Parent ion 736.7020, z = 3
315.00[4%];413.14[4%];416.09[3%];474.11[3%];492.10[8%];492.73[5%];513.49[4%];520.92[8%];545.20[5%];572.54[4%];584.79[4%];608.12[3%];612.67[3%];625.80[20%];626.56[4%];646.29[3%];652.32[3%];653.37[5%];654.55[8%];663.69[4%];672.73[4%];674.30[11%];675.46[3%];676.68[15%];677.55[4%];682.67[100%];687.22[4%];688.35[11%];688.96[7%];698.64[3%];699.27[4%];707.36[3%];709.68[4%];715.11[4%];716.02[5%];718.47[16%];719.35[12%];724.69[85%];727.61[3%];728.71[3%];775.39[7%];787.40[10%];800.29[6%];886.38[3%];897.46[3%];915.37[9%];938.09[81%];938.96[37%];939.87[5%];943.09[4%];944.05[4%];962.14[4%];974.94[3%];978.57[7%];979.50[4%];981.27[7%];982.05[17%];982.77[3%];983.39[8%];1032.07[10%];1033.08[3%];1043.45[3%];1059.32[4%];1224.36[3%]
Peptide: GSTSPDLLMHQGPPDTAEIIK as its M+1 isotope
Estimated probability: 90%
PTMs: none
Monoisotopic mass: 2206.0940 Da
Bonds covered: 9 of 20
Measured neutral mass: 2207.084 Da (M+1 peak)
Assignments:
492.10 → y9++
520.92 → y10++
545.20 → b6
625.80 → y17+++
653.37 → y12++
674.30 → y6
675.46 → y6 isotope
682.67 → y19-H2O+++
688.35 → y19+++
775.39 → y14++
886.38 → y8
938.09 → y17++
983.39 → y9
1032.07 → y19++

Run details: Protease: trypsin. Fragmented by CID. MS2 resolution: low (0.5 m/z tolerance).